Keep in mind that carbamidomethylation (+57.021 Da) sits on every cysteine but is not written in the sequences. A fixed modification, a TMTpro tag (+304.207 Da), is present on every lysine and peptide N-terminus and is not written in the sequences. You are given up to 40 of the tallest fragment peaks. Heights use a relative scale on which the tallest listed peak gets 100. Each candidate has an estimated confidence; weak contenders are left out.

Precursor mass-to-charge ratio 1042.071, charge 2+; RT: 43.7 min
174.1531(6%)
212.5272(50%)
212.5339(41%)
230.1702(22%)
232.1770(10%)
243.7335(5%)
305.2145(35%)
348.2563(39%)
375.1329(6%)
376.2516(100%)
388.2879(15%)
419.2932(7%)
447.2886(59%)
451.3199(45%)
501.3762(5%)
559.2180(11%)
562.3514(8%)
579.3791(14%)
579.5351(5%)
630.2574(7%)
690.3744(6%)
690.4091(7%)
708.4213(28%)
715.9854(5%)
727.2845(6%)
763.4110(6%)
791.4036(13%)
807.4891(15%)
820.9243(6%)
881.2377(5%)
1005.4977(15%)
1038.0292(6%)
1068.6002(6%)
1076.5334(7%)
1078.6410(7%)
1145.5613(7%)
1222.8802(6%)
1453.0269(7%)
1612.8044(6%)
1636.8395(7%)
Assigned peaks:
- y1+, 451.3199
- y2+, 579.3791
- y3+, 708.4213
- y4+, 807.4891
- y7+, 1078.6410
- y12+, 1636.8395
- b1+, 376.2516
- b2+, 447.2886
- b5+, 791.4036
- b7+, 1005.4977
- b8+, 1076.5334
- y2-NH3+, 562.3514
- y3-H2O+, 690.4091
- b9-H2O+, 1145.5613
- a1+, 348.2563
- a2+, 419.2932
- a5+, 763.4110
- int. CVD, 375.1329
- int. PSCVD, 559.2180
- int. PSCVDA, 630.2574
- intact tag, 305.2145
Peptide candidates:
  AAPSCVDASIVEQK (99%)
Modifications: only the fixed ones
Formula: C77[13C]14H153N19[15N]4O29S
Monoisotopic mass: 2082.1276 Da
Bonds covered: 9 of 13
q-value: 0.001
Source protein: TAFA chemokine like family member 2 (Tafa2, A0A8I6AGP0)
Precursor neutral mass: 2082.127 Da
Residues whose order the peaks leave open: P3-C5, V6-D7, S9-I10

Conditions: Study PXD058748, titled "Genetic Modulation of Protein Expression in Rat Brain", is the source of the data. Species of origin: Rattus norvegicus. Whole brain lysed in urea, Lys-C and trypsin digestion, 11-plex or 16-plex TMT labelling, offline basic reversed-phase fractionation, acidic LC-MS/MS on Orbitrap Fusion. The sample: material: whole brain. Protease: trypsin. These are HCD spectra acquired on Orbitrap Fusion.